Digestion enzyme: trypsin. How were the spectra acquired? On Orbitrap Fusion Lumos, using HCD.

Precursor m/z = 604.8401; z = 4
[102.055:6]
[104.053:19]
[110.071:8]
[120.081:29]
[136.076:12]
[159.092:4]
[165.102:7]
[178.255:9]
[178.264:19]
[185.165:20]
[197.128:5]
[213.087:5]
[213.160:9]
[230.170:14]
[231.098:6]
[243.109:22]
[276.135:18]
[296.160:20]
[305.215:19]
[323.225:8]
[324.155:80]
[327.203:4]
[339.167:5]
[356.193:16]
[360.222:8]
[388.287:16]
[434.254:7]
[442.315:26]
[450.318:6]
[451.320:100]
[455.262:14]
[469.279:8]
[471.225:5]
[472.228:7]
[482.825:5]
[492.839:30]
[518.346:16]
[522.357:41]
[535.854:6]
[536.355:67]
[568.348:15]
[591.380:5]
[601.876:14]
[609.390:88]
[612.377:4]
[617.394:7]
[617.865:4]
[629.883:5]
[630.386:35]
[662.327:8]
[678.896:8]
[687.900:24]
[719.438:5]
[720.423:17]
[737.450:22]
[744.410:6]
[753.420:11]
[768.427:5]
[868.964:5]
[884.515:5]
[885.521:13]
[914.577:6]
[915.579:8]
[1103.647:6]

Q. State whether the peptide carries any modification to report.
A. Yes. Mods: a TMTpro tag on K15 and a TMTpro tag on K16.

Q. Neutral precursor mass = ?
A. That works out to 2415.331 Da: (m/z − 1.00728) × 4.

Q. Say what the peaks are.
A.
451.320 → y1+
442.315 → y2++
492.839 → y3++
536.355 → y4++
601.876 → y5++
630.386 → y6++
687.900 → y7++
753.420 → y8++
213.160 → b2+
327.203 → b3+
455.262 → b4+
568.348 → b5+
678.896 → y7-H2O++
744.410 → y8-H2O++
185.165 → a2+
356.193 → internal-INQ
469.279 → internal-INQI
102.055 → Imm-E
104.053 → Imm-M
305.215 → cleaved tag

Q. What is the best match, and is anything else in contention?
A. VINQILTEMDGMSTK[TMTpro]K[TMTpro], near certain